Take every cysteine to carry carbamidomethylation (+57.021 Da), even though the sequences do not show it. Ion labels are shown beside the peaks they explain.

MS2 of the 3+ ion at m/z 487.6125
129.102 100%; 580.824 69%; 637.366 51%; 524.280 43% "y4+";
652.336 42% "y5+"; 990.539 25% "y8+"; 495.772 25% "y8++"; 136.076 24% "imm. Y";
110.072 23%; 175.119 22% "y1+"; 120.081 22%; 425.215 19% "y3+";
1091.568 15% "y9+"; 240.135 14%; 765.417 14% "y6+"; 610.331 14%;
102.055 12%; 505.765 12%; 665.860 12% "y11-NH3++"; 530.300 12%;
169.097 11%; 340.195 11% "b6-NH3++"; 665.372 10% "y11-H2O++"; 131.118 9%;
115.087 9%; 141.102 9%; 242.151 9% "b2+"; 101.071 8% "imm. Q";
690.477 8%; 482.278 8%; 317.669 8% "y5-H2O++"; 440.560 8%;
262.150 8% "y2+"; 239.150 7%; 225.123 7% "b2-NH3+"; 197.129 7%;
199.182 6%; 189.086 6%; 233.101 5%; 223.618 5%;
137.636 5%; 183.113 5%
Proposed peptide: IQKTPQIQVYSR (confidence 0.99)
Mods: none
Chemical formula: C65H109N19O19
Calculated mass: 1459.8147 Da
Error: +0.7 ppm
Bond coverage: 9 of 11
Protein's organism: Mus musculus
Order not shown by the fragments: I1-Q2, P5-Q6

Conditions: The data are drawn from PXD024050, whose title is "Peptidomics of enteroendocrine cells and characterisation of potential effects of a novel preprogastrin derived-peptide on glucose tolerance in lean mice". The material is from Mus musculus. Enzyme: none (no digestion step). Analysis was carried out on Q Exactive.